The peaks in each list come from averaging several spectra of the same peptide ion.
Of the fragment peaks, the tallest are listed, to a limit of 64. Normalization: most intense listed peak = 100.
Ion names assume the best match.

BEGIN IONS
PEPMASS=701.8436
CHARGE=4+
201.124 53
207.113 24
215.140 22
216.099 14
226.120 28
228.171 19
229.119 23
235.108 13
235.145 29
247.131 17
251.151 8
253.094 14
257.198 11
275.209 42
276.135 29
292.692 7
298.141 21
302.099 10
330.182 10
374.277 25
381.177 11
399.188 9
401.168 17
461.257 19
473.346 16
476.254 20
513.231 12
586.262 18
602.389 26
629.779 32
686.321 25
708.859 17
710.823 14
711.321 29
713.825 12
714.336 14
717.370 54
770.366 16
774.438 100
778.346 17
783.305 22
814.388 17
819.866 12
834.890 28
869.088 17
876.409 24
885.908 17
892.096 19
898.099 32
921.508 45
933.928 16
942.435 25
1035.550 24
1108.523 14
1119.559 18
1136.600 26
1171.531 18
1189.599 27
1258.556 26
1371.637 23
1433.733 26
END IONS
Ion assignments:
- 275.209: y(2)
- 374.277: y(3)
- 473.346: y(4)
- 602.389: y(5)
- 774.438: y(7)
- 921.508: y(8)
- 461.257: y(8)^2+
- 1035.550: y(9)
- 1136.600: y(10)
- 1433.733: y(13)
- 717.370: y(13)^2+
- 1108.523: y(19)^2+
- 201.124: b(2)
- 476.254: b(4)
- 1119.559: b(9)
- 1371.637: b(11)
- 686.321: b(11)^2+
- 770.366: b(13)^2+
- 834.890: b(14)^2+
- 942.435: b(16)^2+
- 257.198: y(2)-18
- 292.692: y(5)-18^2+
- 708.859: y(13)-17^2+
- 330.182: b(3)-18
- 876.409: b(15)-18^2+
- 933.928: b(16)-17^2+
- 207.113: int SF-28
- 216.099: int TN
- 228.171: int VK
- 229.119: int EV
- 235.108: int SF
- 251.151: int IH
- 253.094: int HD
- 276.135: int FQ
- 298.141: int PAE
- 302.099: int GDE
- 399.188: int PAET
- 401.168: int GDEV
- 513.231: int PAETN
Interpretation: ISFQIHTYEHDPAETNFGDEVVKK, 99%
Modifications: none; Chemical formula: C126H186N32O41; Calculated monoisotopic mass: 2803.3453 Da; Matched intensity: 67%; Protein's organism: Escherichia coli

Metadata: The sample is from Escherichia coli. The technique used to fragment the peptides was HCD.